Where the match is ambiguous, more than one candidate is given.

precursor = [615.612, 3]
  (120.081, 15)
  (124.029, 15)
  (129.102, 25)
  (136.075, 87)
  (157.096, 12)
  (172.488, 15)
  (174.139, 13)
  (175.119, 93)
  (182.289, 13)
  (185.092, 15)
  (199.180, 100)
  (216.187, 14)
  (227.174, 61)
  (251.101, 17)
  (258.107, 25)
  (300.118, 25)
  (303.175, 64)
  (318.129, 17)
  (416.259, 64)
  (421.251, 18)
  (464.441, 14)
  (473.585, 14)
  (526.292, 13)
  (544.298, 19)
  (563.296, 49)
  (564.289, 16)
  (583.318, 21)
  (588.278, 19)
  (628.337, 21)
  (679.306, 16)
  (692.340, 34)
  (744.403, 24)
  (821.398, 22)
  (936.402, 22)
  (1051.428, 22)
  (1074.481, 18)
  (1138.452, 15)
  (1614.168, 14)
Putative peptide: LLTTDYSDDEEM(+15.99)LQR (99%)
Explained intensity: 69%
Backbone bonds with an ion: 11 of 14
From protein: Exportin-7 (xpo-7, Q18476)
Organism: Caenorhabditis elegans
Order not fixed by the main ion series: T3-D5
Explained peaks: 199.180 is a2 | 175.119 is y1 | 136.075 is immonium Y | 303.175 is y2 | 416.259 is y3 | 227.174 is b2 | 563.296 is y4 | 692.340 is y5 | 300.118 is int TTD-H2O | 936.402 is y7 | 1051.428 is y8 | 821.398 is y6 | 628.337 is y5-CH4SO | 544.298 is b5 | 318.129 is int TTD | 251.101 is int YS | 1138.452 is y9 | 526.292 is b5-H2O

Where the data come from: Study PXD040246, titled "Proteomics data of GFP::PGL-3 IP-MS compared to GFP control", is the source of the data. The sample was sourced from Caenorhabditis elegans. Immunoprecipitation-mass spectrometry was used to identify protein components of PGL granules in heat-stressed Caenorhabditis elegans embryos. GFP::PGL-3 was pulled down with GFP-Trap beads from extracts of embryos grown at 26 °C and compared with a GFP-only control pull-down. Sample conditions: material: embryos; treatment: heat stress (26 °C); extract: GFP-Trap immunoprecipitation. Proteins were proteolysed with trypsin. Instrument used: Orbitrap Exploris 480. Fragmentation used: HCD.